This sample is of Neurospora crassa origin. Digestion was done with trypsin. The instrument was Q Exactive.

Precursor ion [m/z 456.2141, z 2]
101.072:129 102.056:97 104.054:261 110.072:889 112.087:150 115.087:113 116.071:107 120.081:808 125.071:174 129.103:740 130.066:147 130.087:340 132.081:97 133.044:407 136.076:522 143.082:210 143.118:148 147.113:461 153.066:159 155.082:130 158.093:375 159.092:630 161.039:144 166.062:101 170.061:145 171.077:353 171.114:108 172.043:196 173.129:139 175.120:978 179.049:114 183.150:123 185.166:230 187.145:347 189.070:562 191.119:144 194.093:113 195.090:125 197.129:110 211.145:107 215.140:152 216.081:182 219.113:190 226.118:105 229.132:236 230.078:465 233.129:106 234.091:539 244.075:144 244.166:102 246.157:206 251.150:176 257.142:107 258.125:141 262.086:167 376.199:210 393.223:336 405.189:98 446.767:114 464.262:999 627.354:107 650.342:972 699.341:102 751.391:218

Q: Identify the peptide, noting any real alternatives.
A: C[Carbamidomethyl]TWAFAR - firm, 99%

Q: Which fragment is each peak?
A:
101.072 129 ?
102.056 97 ?
104.054 261 ?
110.072 889 ?
112.087 150 imm(R-NH3)
115.087 113 ?
116.071 107 ?
120.081 808 imm(F)
125.071 174 ?
129.103 740 ?
130.066 147 ?
130.087 340 ?
132.081 97 ?
133.044 407 a1
136.076 522 ?
143.082 210 ?
143.118 148 ?
147.113 461 ?
153.066 159 ?
155.082 130 ?
158.093 375 y1-NH3
159.092 630 imm(W)
161.039 144 ?
166.062 101 ?
170.061 145 ?
171.077 353 ?
171.114 108 ?
172.043 196 ?
173.129 139 ?
175.120 978 y1
179.049 114 ?
183.150 123 ?
185.166 230 ?
187.145 347 ?
189.070 562 ?
191.119 144 internal-AF-CO
194.093 113 ?
195.090 125 ?
197.129 110 ?
211.145 107 ?
215.140 152 ?
216.081 182 ?
219.113 190 internal-AF
226.118 105 ?
229.132 236 y2-NH3
230.078 465 ?
233.129 106 ?
234.091 539 a2
244.075 144 b2-H2O
244.166 102 ?
246.157 206 y2
251.150 176 ?
257.142 107 ?
258.125 141 internal-WA
262.086 167 b2
376.199 210 y6++
393.223 336 y3
405.189 98 ?
446.767 114 ?
464.262 999 y4
627.354 107 ?
650.342 972 y5
699.341 102 ?
751.391 218 y6

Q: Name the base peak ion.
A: Assignment for m/z 464.262: y4, i.e. the last 4 residues (AFAR), charge 1+.

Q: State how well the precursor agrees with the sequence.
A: Calculation gives m/z 456.2133, hence an error of +1.9 ppm.

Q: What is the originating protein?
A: Amino acid permease (NCU05776, V5IKP7), residues 371 to 377.